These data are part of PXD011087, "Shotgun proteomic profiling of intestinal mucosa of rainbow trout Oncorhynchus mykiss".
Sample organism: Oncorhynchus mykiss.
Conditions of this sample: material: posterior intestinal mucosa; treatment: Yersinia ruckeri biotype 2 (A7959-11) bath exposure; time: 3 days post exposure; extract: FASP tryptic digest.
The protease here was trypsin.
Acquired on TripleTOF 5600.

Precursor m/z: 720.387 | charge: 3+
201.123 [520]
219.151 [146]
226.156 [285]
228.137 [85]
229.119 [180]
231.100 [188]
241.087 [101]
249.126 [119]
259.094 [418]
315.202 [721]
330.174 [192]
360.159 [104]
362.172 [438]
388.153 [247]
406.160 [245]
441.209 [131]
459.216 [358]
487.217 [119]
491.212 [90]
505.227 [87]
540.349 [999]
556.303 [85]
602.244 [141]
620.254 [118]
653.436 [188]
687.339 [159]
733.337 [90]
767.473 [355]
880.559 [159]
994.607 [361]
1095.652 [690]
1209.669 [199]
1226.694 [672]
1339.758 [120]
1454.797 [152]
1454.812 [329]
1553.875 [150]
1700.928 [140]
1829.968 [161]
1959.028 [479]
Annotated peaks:
- 315.202: y3 +PAK
- 540.349: y5 +PK
- 653.436: y6 +L
- 767.473: y7 +N
- 880.559: y8 +L
- 994.607: y9 +N
- 1095.652: y10 +T
- 1226.694: y11 +M
- 1339.758: y12 +I
- 1454.797: y13 +D
- 1553.875: y14 +V
- 1700.928: y15 +F
- 1829.968: y16 +E
- 1959.028: y17 +E
- 201.123: b2 +TV
- 459.216: b4 +EE
- 1209.669: y11-NH3
- 687.339: b6-H2O
- 226.156: internal PK
- 229.119: internal VE
- 259.094: internal EE
- 360.159: internal DIM
- 362.172: internal FVD
- 388.153: internal EEF-H2O
- 406.160: internal EEF
- 491.212: internal EFVD
- 505.227: internal VEEF
Top candidate: TVEEFVDIMTNLNLPKPAK
Reliability: 0.99
PTMs: none
Monoisotopic mass: 2158.1344 Da
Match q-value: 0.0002
Precursor neutral mass: 2158.139 Da
Residues the ladder does not order: T1-V2, P15-K16, P17-K19